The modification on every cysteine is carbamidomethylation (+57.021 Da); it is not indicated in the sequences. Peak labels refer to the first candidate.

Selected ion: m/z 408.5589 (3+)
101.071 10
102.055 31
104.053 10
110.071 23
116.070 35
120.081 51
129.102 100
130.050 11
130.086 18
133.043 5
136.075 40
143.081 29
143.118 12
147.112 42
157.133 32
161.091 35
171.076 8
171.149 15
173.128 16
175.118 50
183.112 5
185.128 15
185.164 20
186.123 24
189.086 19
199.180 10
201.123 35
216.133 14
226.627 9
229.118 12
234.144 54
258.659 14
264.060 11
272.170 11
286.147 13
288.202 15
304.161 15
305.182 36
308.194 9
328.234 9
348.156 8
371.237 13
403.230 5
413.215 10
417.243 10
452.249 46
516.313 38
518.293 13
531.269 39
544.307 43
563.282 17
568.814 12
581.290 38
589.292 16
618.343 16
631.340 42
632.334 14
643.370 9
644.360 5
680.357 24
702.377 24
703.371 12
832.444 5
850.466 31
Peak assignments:
- y1, 147.112
- y2, 234.144
- y3, 305.182
- y4, 452.249
- y4 2+, 226.627
- y5, 581.290
- y6, 680.357
- y8, 850.466
- y10 2+, 518.293
- y11 2+, 568.814
- b2, 189.086
- b6, 544.307
- b7, 643.370
- y1-H2O, 129.102
- y1-NH3, 130.086
- y2-H2O, 216.133
- y5-H2O, 563.282
- y8-H2O, 832.444
- b2-H2O, 171.076
- b5-H2O, 413.215
- a2, 161.091
- a6, 516.313
- internal EFA, 348.156
- imm E, 102.055
- imm F, 120.081
Interpretation: STGKGIVEFASK (prob. 0.99)
Modified residues: none
Formula: C54H90N14O18
Calculated mass: 1222.6558 Da
Matched intensity: 50%
Cleavages seen: 9 of 11
Source protein: Splicing factor, proline- and glutamine-rich (SFPQ, P23246)
Taxon: Homo sapiens
Observed mass: 1222.655 Da
Order taken from the database: G3-K4, G5-I6

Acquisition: The sample was sourced from Homo sapiens. Sample conditions: material: colorectal tissue, microdissected cells (FFPE); clinical group: cancer. The peptides result from digestion with trypsin. Fragmentation | HCD.